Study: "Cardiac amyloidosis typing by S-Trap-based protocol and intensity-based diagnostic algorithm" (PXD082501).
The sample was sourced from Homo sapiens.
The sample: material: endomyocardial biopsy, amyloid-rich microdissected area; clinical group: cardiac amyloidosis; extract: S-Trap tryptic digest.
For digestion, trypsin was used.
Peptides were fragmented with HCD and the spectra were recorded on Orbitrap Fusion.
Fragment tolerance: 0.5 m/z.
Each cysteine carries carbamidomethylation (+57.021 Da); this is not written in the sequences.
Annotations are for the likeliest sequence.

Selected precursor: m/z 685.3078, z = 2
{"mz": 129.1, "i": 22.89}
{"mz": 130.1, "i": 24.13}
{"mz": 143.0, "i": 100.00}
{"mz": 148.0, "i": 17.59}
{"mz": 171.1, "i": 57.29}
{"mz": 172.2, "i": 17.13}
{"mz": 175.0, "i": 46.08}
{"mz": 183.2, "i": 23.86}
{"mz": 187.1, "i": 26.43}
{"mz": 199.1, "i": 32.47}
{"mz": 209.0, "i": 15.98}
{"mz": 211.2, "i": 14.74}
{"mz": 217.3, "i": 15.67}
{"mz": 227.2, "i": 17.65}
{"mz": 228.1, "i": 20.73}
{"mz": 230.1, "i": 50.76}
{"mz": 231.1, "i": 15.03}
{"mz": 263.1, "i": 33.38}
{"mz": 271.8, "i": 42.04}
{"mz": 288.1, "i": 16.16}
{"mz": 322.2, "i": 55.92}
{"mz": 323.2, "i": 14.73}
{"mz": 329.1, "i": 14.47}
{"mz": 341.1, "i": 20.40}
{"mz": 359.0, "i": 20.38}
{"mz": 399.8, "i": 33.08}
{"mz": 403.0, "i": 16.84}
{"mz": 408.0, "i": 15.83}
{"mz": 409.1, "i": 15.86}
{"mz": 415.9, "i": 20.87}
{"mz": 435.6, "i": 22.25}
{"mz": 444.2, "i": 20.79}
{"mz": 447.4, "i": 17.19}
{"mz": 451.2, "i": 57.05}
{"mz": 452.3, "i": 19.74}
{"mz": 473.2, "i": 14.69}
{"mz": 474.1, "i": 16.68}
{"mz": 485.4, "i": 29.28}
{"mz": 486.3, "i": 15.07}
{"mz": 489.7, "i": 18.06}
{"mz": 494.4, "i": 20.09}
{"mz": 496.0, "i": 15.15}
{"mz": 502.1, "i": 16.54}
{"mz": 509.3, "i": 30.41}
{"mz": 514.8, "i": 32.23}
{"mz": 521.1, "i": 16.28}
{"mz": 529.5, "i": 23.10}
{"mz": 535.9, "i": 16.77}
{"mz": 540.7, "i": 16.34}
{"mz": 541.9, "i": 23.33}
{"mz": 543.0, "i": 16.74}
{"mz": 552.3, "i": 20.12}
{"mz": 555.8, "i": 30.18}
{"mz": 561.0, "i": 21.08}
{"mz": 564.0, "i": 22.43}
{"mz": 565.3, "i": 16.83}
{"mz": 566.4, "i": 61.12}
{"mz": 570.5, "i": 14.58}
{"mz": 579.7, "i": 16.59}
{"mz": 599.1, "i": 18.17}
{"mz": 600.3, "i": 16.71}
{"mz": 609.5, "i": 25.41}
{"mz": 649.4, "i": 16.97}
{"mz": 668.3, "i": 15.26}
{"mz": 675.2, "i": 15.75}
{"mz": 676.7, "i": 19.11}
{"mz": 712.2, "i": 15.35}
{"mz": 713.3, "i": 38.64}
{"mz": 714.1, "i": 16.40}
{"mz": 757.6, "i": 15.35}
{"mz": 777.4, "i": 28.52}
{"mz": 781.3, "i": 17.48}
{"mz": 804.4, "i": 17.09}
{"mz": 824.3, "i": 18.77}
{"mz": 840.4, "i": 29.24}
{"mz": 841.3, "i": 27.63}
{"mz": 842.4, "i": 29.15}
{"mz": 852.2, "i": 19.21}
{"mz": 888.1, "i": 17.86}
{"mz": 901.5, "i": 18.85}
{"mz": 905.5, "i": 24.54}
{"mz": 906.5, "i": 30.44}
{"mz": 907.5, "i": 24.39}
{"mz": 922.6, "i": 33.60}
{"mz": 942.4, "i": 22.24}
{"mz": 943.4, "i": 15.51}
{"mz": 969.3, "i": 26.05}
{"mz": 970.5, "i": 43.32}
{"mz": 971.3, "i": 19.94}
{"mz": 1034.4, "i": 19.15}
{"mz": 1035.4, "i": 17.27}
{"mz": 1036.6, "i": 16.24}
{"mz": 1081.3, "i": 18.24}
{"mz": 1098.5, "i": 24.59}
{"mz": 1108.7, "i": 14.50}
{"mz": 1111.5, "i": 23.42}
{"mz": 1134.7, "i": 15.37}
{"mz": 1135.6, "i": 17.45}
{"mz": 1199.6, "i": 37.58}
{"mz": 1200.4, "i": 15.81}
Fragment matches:
- 143.0: a2
- 171.1: b2
- 175.0: y1
- 322.2: y2
- 451.2: y3
- 452.3: y3 iso1
- 566.4: y4
- 713.3: y5
- 714.1: y5 iso1
- 804.4: b7
- 970.5: y7
- 971.3: y7 iso1
- 1098.5: y8
- 1199.6: y9
Top hit: GITQEQM[Oxidation]N[Deamidated]EFR
Est. probability: 0.95
Other possibilities: nothing close
Mods: oxidation on M7 and deamidation on N8
Molecular formula: C56H88N16O22S
Calculated monoisotopic mass: 1368.5980 Da
Precursor mass error: +2.2 ppm
Share of listed intensity explained: 25%
Backbone bonds with an ion: 8 of 10
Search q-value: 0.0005
From protein: Alpha-actinin-2 (ACTN2, P35609)
Location: 749-759
Species: Homo sapiens
Measured neutral mass: 1368.601 Da
Order not fixed by the main ion series: G1-I2, E5-Q6